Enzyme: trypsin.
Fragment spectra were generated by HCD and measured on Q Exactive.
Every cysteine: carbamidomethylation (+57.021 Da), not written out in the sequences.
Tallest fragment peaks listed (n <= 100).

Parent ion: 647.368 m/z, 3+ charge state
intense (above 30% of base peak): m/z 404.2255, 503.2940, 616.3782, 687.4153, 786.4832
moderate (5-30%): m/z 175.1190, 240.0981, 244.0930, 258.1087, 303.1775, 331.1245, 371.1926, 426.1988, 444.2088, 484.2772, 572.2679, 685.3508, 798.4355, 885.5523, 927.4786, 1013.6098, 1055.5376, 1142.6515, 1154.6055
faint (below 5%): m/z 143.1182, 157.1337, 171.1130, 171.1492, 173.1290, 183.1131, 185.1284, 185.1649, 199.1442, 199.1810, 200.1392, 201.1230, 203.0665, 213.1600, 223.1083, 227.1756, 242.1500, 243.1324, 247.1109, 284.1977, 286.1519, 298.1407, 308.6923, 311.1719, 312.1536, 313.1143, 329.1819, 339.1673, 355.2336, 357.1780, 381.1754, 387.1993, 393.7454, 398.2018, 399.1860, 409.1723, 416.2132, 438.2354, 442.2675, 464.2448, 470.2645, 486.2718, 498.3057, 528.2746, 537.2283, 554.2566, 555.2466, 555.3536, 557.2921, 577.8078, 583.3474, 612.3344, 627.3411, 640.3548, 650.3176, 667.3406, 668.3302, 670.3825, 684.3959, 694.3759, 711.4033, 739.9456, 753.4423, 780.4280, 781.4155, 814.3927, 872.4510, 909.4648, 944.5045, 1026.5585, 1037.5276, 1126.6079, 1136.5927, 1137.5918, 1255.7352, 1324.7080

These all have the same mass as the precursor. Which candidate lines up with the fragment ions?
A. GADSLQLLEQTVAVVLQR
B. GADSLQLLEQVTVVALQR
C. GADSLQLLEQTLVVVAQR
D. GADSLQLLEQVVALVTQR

D, peptide GADSLQLLEQVVALVTQR.

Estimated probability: 0.99
Marked peaks: 143.12: VA-CO internal; 157.13: AL-CO internal; 171.11: VA internal; 171.15: VV-CO internal; 173.13: SL-CO internal; 175.12: y1; 183.11: SL-H2O internal; 185.13: AL internal; 185.16: LV-CO internal; 199.14: VV internal; 199.18: LL-CO internal; 201.12: SL internal; 203.07: DS internal; 213.16: LV internal; 227.18: LL internal; 240.10: EQ-H2O internal; 242.15: LQ internal; 243.13: LE internal; 244.09: b3; 258.11: EQ internal; 284.20: VAL internal; 286.15: y2-NH3; 303.18: y2; 308.69: y5^2+; 311.17: SLQ-H2O internal; 313.11: b4-H2O; 329.18: SLQ internal; 331.12: b4; 339.17: EQV-H2O internal; 355.23: LQL internal; 357.18: EQV internal; 371.19: LEQ internal; 387.20: y3-NH3; 393.75: y7^2+; 404.23: y3; 416.21: a5; 426.20: b5-H2O; 442.27: SLQL internal; 444.21: b5; 470.26: LEQV internal; 484.28: QLLE internal; 486.27: y4-NH3; 498.31: y9-H2O^2+; 503.29: y4; 554.26: b6-H2O; 555.25: b6-NH3; 572.27: b6; 616.38: y5; 667.34: b7-H2O; 668.33: b7-NH3; 670.38: y6-NH3; 685.35: b7; 687.42: y6; 739.95: y13-H2O^2+; 780.43: b8-H2O; 781.42: b8-NH3; 786.48: y7; 798.44: b8; 885.55: y8; 909.46: b9-H2O; 927.48: b9; 1013.61: y9; 1037.53: b10-H2O; 1055.54: b10; 1126.61: a11; 1136.59: b11-H2O; 1137.59: b11-H2O iso1; 1142.65: y10; 1154.61: b11; 1255.74: y11; 1324.71: b13